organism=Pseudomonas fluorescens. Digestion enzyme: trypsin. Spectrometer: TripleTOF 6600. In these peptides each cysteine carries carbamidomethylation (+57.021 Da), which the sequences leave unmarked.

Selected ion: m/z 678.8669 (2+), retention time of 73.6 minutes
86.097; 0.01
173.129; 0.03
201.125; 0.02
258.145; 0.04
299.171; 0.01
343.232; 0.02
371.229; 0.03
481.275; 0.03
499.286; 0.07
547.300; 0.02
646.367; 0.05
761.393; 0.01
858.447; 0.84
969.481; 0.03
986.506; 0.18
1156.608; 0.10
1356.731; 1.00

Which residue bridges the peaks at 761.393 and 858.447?
The step is 97.054; proline (P) has residue mass 97.053 and matches it.

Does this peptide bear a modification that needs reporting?
None to report.

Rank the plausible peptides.
1) SIGLQPDVLVCR, 0.99

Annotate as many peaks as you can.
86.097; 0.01 [immonium L/I]
173.129; 0.03 [a2]
201.125; 0.02 [b2]
258.145; 0.04 [b3]
299.171; 0.01 [internal GLQ]
343.232; 0.02 [a4]
371.229; 0.03 [b4]
481.275; 0.03 [b5-H2O]
499.286; 0.07 [b5]
547.300; 0.02 [y4]
646.367; 0.05 [y5]
761.393; 0.01 [y6]
858.447; 0.84 [y7]
969.481; 0.03 [y8-NH3]
986.506; 0.18 [y8]
1156.608; 0.10 [y10]
1356.731; 1.00 [prec]

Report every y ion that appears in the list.
y4, y5, y6, y7, y8 and y10.

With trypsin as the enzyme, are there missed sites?
No missed sites.

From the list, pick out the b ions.
b2, b3, b4 and b5.